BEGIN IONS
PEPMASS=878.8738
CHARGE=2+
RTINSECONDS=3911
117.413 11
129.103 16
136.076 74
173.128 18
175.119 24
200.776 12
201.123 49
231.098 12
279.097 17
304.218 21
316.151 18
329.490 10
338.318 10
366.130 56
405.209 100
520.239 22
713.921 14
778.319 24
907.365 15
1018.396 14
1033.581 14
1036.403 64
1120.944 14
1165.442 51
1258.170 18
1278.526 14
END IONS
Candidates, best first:
1) ISYDLEEEEEDTER - 99%
PTMs: none
Error: +0.4 ppm
Share of listed intensity explained: 78%
Bonds covered: 9 of 13
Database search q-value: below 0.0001
Precursor neutral mass: 1755.733 Da
Order taken from the database: I1-S2, Y3-D4, T12-E13
Fragment annotation: imm(Y) = 136.076 | a2 = 173.128 | y1 = 175.119 | b2 = 201.123 | int TE = 231.098 | int YD = 279.097 | int SYD = 366.130 | y3 = 405.209 | y4 = 520.239 | y6 = 778.319 | y7 = 907.365 | y8-H2O = 1018.396 | y8 = 1036.403 | y9 = 1165.442 | y10 = 1278.526

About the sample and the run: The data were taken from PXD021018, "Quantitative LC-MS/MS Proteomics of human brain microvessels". Sample origin: Homo sapiens. The sample: material: brain microvessels; extract: tryptic peptides (FASP). The sample was digested using trypsin. Measured on Q Exactive HF (HCD).